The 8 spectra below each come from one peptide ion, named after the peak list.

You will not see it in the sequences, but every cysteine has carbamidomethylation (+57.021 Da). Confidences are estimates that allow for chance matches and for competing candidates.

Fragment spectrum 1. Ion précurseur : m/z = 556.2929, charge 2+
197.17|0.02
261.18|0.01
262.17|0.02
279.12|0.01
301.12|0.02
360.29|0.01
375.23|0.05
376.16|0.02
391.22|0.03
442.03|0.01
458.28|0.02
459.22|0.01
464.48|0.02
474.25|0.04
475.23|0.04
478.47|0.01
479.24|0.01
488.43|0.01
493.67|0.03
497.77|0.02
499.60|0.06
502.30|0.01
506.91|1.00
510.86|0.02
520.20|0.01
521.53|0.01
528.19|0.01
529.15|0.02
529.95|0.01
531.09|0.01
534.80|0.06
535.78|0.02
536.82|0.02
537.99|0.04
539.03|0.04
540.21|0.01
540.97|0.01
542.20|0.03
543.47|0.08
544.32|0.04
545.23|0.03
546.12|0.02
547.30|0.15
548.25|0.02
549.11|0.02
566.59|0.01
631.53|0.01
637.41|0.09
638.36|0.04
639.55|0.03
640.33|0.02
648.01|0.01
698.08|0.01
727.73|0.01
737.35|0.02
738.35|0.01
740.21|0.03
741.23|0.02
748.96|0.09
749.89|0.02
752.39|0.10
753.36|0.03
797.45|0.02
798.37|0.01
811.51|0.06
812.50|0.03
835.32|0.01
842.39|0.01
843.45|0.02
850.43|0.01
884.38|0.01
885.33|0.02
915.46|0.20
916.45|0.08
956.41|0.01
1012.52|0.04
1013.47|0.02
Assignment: VPYDYVLSR
Confidence: confident, 99%
Mass error: +0.3 ppm
Intensity explained: 56%
Cleavages seen: 6 of 8
Protein's organism: Ceratopteris richardii
Measured neutral mass: 1110.571 Da
Residues the ladder does not order: L7-R9
Annotation:
375.23	y3
474.25	y4
475.23	b4
506.91	y8++
547.30	precursor-H2O++
637.41	y5
752.39	y6
753.36	y6 M+1
915.46	y7
916.45	y7 M+1
1012.52	y8
1013.47	y8 M+1

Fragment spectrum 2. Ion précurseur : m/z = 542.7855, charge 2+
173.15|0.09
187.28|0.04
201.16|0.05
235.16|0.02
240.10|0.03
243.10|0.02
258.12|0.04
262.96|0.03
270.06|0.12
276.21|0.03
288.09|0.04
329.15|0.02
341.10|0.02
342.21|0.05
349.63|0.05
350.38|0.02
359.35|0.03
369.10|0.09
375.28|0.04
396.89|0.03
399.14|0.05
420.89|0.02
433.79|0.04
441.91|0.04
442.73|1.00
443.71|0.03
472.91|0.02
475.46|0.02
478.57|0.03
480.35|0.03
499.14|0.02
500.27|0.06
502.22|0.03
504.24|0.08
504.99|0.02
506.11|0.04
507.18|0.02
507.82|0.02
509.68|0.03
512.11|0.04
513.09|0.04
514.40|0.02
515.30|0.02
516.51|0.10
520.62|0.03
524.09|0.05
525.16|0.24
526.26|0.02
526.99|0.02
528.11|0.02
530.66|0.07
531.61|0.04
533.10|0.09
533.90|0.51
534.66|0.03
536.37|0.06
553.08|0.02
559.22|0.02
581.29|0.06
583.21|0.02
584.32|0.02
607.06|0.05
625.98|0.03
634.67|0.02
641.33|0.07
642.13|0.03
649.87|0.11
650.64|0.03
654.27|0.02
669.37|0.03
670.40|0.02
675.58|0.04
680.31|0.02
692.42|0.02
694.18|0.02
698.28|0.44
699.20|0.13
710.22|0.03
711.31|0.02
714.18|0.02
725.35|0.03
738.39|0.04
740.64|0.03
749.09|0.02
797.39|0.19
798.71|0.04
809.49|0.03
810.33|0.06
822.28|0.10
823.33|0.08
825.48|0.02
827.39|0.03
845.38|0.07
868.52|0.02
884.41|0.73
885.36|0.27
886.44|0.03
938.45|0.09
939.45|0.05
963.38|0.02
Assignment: SISVGHEVEK
Confidence: confident, 99%
Mass error: +0.4 ppm
Intensity explained: 59%
Cleavages seen: 8 of 9
Protein's organism: Ceratopteris richardii
Measured neutral mass: 1083.556 Da
Residues the ladder does not order: S1-I2
Annotation:
173.15	a2
201.16	b2
258.12	y2-H2O
270.06	b3-H2O
276.21	y2
288.09	b3
369.10	b4-H2O
375.28	y3
442.73	y8++
504.24	y4
533.90	precursor-H2O++
581.29	b6
641.33	y5
642.13	y5 M+1
680.31	y6-H2O
698.28	y6
699.20	y6 M+1
797.39	y7
884.41	y8
885.36	y8 M+1
938.45	b9
939.45	b9 M+1

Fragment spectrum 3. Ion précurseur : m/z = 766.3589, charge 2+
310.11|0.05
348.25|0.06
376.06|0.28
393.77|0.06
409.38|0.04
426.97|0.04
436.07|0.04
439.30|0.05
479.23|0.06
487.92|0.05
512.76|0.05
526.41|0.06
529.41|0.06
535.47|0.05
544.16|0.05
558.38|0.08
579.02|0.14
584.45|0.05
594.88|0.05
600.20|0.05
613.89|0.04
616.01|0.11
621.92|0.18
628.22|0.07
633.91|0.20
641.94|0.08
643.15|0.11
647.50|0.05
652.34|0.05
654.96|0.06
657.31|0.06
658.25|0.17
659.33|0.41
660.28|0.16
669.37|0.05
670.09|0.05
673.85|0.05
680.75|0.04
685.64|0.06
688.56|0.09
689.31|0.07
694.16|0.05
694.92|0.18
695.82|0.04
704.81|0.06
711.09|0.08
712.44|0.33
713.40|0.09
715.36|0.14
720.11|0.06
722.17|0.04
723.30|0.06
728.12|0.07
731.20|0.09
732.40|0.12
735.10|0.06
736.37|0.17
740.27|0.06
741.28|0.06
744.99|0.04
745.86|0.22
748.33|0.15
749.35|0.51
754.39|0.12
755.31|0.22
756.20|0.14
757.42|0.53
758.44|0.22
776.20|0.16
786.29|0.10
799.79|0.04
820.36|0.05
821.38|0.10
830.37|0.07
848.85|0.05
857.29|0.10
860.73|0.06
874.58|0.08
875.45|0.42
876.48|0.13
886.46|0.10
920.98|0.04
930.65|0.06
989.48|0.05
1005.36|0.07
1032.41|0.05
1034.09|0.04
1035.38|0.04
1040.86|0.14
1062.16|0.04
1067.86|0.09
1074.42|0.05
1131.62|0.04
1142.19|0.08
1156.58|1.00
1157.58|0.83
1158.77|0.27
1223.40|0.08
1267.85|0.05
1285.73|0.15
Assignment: CSQPALYSSEVYK
Confidence: confident, 98%
Mass error: +0.5 ppm
Intensity explained: 34%
Cleavages seen: 7 of 12
Measured neutral mass: 1530.703 Da
Residues the ladder does not order: C1-S2, P4-A5, S8-E10, Y12-K13
Annotation:
310.11	y2
376.06	b3
409.38	y3
544.16	b5
579.02	y10++
643.15	y11++
657.31	b6
712.44	y6
713.40	y6 M+1
757.42	precursor-H2O++
820.36	b7
875.45	y7
876.48	y7 M+1
1156.58	y10
1157.58	y10 M+1

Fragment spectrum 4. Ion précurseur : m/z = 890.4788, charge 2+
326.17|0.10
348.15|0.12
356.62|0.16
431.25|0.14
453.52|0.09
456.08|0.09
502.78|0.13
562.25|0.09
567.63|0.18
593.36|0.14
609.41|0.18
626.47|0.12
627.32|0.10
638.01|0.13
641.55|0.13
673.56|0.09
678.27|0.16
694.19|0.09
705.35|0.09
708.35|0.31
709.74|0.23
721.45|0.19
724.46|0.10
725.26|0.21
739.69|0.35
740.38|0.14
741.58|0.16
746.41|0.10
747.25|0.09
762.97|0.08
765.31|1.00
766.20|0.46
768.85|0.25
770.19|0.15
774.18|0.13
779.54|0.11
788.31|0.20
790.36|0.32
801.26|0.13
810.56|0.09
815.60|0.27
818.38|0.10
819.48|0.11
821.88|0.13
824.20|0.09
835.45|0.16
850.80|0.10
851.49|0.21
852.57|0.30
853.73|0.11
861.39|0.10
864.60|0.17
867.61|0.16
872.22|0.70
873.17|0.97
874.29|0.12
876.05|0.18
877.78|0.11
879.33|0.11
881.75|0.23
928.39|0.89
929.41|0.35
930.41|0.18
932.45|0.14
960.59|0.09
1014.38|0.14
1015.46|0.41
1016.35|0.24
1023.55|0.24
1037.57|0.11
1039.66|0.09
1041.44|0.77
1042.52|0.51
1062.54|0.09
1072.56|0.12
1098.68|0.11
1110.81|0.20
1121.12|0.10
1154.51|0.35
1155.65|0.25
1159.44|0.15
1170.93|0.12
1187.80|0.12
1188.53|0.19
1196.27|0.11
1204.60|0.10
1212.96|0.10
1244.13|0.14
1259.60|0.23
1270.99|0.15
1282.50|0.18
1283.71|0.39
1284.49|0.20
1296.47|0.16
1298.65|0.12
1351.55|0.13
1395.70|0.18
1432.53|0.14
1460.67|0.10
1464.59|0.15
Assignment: ILASLQILYGDGTSSNK
Confidence: confident, 99%
Mass error: +0.9 ppm
Intensity explained: 37%
Cleavages seen: 9 of 16
Protein's organism: Ceratopteris richardii
Measured neutral mass: 1778.943 Da
Residues the ladder does not order: I1-S4, G12-S14, S15-K17
Annotation:
348.15	y3
593.36	y6
609.41	b6-NH3
626.47	b6
708.35	y7
721.45	b7-H2O
765.31	y8
766.20	y8 M+1
852.57	b8
853.73	b8 M+1
881.75	precursor-H2O++
928.39	y9
929.41	y9 M+1
1015.46	b9
1016.35	b9 M+1
1041.44	y10
1042.52	y10 M+1
1072.56	b10
1154.51	y11
1155.65	y11 M+1
1282.50	y12
1395.70	y13

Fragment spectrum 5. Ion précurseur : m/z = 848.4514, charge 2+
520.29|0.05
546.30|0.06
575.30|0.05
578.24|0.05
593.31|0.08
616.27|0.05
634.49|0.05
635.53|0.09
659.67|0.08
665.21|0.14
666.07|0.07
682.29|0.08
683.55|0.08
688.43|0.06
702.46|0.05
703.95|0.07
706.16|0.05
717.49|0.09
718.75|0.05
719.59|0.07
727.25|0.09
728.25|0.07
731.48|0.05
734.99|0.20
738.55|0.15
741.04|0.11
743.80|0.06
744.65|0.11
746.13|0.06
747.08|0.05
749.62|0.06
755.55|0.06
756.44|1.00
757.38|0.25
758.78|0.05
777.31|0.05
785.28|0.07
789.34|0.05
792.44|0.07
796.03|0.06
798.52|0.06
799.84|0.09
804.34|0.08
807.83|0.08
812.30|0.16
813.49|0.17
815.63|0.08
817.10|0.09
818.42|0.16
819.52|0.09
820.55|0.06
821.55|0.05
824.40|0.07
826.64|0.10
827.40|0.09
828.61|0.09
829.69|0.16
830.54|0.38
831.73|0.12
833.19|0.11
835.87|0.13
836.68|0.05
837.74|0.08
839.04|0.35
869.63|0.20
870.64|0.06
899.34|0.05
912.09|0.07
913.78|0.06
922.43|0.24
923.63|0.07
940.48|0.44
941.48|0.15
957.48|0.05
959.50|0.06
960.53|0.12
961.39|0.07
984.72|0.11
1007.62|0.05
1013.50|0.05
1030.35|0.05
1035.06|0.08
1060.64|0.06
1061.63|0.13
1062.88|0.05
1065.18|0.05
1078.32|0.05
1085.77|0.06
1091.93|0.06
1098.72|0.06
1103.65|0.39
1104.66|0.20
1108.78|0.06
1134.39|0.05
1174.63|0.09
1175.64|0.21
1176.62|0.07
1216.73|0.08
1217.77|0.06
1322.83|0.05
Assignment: YDGGSIYAIPLGGTALK
Confidence: fairly confident, 90%
Mass error: +0.2 ppm
Intensity explained: 34%
Cleavages seen: 6 of 16
Protein's organism: Ceratopteris richardii
Measured neutral mass: 1694.888 Da
Residues the ladder does not order: Y1-S5, Y7-A8, G12-K17
Annotation:
546.30	y6
575.30	b6-H2O
593.31	b6
659.67	y7
738.55	y8-H2O or b7-H2O
756.44	y8
757.38	y8 M+1
839.04	precursor-H2O++
869.63	y9
870.64	y9 M+1
922.43	b9-H2O
940.48	y10 or b9
1103.65	y11
1104.66	y11 M+1
1216.73	y12
1217.77	y12 M+1

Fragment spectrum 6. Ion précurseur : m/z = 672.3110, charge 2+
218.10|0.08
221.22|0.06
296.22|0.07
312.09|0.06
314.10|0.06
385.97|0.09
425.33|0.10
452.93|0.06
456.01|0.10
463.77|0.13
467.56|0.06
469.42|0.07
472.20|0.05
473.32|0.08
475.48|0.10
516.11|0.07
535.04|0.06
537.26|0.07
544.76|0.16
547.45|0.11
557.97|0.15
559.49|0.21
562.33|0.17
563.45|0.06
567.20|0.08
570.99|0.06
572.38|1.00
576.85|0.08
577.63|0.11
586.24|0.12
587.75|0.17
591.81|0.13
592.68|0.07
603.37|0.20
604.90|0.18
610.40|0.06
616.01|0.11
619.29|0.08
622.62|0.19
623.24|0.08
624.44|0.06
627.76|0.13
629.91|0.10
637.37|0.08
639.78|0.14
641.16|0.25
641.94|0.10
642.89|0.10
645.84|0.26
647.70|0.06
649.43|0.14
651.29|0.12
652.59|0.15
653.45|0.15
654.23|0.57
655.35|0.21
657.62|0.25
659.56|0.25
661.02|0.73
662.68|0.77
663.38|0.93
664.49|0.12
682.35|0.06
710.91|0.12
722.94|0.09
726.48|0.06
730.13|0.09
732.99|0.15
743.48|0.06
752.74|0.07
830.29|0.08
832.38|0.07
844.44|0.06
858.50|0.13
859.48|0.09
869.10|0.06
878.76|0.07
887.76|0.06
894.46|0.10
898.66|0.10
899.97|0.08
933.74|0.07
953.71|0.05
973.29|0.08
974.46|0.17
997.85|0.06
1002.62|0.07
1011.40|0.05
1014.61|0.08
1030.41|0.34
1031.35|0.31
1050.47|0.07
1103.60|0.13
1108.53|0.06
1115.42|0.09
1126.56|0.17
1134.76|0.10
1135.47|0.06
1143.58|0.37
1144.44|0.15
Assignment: VTLGDQSM[Oxidation]YDAK
Confidence: confident, 99%
Mass error: -0.0 ppm
Intensity explained: 24%
Cleavages seen: 5 of 11
Protein's organism: Ceratopteris richardii
Measured neutral mass: 1342.607 Da
Residues the ladder does not order: V1-T2, G4-D5, Q6-Y9, A11-K12
Annotation:
218.10	y2
296.22	b3-H2O
572.38	y10++
663.38	precursor-H2O++
830.29	b8-H2O
858.50	y7
859.48	y7 M+1
1011.40	b9
1030.41	y9
1108.53	b10-H2O
1126.56	b10
1143.58	y10
1144.44	y10 M+1

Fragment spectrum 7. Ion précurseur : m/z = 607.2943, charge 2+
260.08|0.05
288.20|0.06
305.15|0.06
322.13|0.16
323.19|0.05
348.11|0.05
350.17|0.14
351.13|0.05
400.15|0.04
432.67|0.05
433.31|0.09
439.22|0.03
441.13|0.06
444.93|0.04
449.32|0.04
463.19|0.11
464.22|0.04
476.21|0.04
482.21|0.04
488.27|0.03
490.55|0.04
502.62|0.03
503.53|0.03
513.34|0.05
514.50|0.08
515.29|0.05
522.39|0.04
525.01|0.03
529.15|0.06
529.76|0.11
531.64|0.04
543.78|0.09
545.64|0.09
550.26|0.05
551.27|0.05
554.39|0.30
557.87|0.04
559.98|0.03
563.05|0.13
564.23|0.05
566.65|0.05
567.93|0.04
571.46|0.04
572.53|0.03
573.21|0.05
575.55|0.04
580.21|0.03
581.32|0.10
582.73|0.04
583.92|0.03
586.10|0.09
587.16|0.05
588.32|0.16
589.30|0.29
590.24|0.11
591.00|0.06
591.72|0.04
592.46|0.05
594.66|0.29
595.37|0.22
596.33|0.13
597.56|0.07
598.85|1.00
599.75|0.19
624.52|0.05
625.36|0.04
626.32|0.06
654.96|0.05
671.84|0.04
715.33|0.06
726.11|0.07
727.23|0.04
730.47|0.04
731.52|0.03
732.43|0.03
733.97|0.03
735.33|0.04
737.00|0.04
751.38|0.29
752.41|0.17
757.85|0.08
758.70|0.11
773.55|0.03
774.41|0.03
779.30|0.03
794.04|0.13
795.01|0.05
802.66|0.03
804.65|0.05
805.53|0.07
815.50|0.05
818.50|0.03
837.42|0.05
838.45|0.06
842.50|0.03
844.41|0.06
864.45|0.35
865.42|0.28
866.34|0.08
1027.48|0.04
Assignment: WYLYFHER
Confidence: confident, 98%
Mass error: +2.0 ppm
Intensity explained: 19%
Cleavages seen: 4 of 7
Measured neutral mass: 1212.574 Da
Residues the ladder does not order: F5-R8
Annotation:
322.13	a2
350.17	b2
463.19	b3
464.22	b3 M+1
514.50	y7++
588.32	y4
626.32	b4
751.38	y5
752.41	y5 M+1
864.45	y6
1027.48	y7

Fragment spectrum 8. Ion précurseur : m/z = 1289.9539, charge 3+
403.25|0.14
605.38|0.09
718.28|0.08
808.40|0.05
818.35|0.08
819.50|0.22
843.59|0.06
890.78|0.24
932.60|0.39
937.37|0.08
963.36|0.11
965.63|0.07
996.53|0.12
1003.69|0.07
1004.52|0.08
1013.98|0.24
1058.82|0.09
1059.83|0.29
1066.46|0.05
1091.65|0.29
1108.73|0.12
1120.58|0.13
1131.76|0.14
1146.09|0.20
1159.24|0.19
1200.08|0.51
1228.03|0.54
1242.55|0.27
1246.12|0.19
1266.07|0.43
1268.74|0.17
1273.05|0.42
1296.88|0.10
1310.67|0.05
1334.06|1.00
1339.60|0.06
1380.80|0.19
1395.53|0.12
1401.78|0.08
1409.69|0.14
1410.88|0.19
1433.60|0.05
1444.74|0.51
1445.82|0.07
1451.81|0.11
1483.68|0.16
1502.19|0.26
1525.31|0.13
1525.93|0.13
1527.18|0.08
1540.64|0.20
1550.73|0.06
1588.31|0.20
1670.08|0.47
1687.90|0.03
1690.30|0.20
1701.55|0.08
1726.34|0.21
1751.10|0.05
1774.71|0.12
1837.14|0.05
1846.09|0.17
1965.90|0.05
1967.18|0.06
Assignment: IGQVALGGGGGNPFLGQQVSQQSDYSM[Oxidation]ATADVIDSEVR
Confidence: fairly confident, 90%
Mass error: +0.5 ppm
Intensity explained: 20%
Cleavages seen: 10 of 37
Protein's organism: Ceratopteris richardii
Measured neutral mass: 3866.840 Da
Residues the ladder does not order: I1-V19, S20-Q21, D24-Y25, S26-T29, D31-V32, D34-S35, E36-R38
Annotation:
403.25	y3
605.38	y5
718.28	y6
932.60	y8
963.36	b12-H2O
1003.69	y9
1059.83	y19++
1228.03	y22-H2O++
1310.67	a15
1395.53	y25++ or b16
1409.69	y13
1433.60	b29++
1687.90	y15
1751.10	b19
1774.71	y16
1965.90	b21

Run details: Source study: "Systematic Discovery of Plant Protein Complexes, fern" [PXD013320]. Sample species: Ceratopteris richardii. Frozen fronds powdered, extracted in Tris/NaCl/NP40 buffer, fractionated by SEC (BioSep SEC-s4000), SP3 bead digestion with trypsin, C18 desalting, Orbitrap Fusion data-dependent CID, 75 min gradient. The peptides result from digestion with trypsin. Measurements were performed with Orbitrap Fusion as the instrument. Expect fragment mass errors of up to 0.5 m/z.